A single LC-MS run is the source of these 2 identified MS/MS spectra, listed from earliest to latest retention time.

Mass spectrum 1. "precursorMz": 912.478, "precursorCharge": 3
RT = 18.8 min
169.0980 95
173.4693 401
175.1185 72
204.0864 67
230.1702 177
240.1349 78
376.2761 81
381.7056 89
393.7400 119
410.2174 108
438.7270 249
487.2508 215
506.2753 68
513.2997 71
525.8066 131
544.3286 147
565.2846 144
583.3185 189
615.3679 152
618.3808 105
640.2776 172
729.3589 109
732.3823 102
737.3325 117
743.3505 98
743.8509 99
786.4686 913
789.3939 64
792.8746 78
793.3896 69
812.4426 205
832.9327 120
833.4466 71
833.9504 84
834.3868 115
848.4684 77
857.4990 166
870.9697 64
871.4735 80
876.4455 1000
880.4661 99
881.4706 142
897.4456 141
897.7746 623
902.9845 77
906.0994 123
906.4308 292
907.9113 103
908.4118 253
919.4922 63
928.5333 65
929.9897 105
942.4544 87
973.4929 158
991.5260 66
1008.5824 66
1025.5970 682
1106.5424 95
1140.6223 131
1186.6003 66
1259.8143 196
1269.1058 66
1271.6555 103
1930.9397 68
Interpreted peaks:
y3 618.3808
y5 786.4686
y5(2+) 393.7400
y6 857.4990
y7 928.5333
y8 1025.5970
y8(2+) 513.2997
y9 1140.6223
y10 1271.6555
y14(2+) 832.9327
y15(2+) 881.4706
y16(2+) 929.9897
b4 544.3286
b5 615.3679
b8 876.4455
b9 973.4929
y8-17 1008.5824
b8-64 812.4426
b19-18 1930.9397
int. PA 169.0980
int. PAA 240.1349
int. PPQAMD 640.2776
whole tag 230.1702
Rank 1: [TMT6plex]-GSAVAM[Oxidation]GGPPPPQAMDPAAPANK[TMT6plex]Q via the M+1 peak
Match confidence: 99%
Mods: a TMT 6/10/11-plex tag on the N-terminus, oxidation on M6 and a TMT 6/10/11-plex tag on K23; Elemental formula: C112[13C]8H194N30[15N]2O36S2; Theoretical neutral mass: 2733.3984 Da; Share of listed intensity explained: 48%; Precursor neutral mass: 2734.412 Da (M+1 peak)

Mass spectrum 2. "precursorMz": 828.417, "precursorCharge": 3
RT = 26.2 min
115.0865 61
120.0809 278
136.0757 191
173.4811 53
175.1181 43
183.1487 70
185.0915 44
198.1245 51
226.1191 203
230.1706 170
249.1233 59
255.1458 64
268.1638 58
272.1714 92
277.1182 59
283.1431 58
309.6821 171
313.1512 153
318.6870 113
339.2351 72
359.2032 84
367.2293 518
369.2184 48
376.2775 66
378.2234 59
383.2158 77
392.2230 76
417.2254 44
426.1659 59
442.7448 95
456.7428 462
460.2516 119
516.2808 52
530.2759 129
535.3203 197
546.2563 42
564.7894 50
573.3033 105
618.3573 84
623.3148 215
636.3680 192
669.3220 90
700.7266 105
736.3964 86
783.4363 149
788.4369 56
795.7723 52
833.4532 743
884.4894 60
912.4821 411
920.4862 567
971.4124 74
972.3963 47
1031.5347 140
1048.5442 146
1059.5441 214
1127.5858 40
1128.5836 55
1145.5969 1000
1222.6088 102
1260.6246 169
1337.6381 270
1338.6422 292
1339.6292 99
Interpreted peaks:
y1 175.1181
y2 272.1714
y3 359.2032
y4 460.2516
y5 623.3148
y6 736.3964
y7 833.4532
y7(2+) 417.2254
y8 920.4862
y9 1048.5442
y10 1145.5969
y10(2+) 573.3033
y11 1260.6246
b1 367.2293
b3 535.3203
b3(2+) 268.1638
b4 636.3680
b4(2+) 318.6870
b5 783.4363
b5(2+) 392.2230
b6 912.4821
b6(2+) 456.7428
b7 1059.5441
b7(2+) 530.2759
b8 1222.6088
b9 1337.6381
b9(2+) 669.3220
y2-17 255.1458
y10-18 1127.5858
y10-17(2+) 564.7894
b4-18 618.3573
b4-18(2+) 309.6821
b5-18(2+) 383.2158
a1 339.2351
a6 884.4894
int. SP 185.0915
int. PQ-28 198.1245
int. PQ 226.1191
int. TF 249.1233
int. FE 277.1182
int. PQS 313.1512
int. FYD 426.1659
int. PATFE 546.2563
Imm-F 120.0809
Imm-Y 136.0757
whole tag 230.1706
y10-18 iso1 1128.5836
b9 iso1 1338.6422
Rank 1: [TMT6plex]-HPATFEFYDPQSPIYTSPR via the M+1 peak
Match confidence: 99%
Mods: a TMT 6/10/11-plex tag on the N-terminus; Elemental formula: C113[13C]4H165N26[15N]O33; Theoretical neutral mass: 2481.2168 Da; Share of listed intensity explained: 88%; Precursor neutral mass: 2482.229 Da (M+1 peak)

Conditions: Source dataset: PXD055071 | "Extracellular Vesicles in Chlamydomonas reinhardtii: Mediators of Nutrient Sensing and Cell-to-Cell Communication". The analysed material came from Chlamydomonas reinhardtii. Sample details: material: extracellular vesicles from culture medium. For digestion, trypsin was used. Data were collected with HCD fragmentation on Orbitrap Fusion.